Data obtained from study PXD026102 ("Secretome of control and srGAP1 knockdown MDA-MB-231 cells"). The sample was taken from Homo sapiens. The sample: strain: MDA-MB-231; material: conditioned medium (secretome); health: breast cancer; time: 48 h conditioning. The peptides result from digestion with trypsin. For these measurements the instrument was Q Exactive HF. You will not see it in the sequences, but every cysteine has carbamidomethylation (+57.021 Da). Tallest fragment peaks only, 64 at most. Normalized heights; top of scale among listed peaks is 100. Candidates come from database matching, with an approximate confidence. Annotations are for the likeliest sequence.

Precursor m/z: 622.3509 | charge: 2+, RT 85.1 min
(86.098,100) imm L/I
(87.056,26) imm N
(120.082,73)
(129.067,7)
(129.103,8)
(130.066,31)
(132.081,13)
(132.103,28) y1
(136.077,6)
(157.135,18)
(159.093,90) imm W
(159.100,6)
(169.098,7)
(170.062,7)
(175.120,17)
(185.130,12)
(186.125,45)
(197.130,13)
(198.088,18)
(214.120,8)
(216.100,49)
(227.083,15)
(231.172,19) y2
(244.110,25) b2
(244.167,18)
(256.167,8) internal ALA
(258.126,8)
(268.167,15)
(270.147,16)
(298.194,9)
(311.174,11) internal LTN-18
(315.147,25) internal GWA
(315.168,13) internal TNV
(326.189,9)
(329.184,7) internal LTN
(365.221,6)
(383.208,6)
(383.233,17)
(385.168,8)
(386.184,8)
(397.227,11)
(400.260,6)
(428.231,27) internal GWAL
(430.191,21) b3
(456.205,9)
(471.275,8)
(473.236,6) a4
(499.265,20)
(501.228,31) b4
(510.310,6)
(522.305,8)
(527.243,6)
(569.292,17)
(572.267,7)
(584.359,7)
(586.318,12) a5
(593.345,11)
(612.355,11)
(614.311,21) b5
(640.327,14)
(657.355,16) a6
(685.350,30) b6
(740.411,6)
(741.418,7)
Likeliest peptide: WGWALALTNVI
Confidence in the match: high
Also possible: -
Modifications: none
Explained intensity: 45%
Cleavages seen: 7 of 10
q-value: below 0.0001
Protein match: Plasma alpha-L-fucosidase (FUCA2, Q9BTY2)
Residues: 457-467
Order not shown by the fragments: W1-G2, L7-N9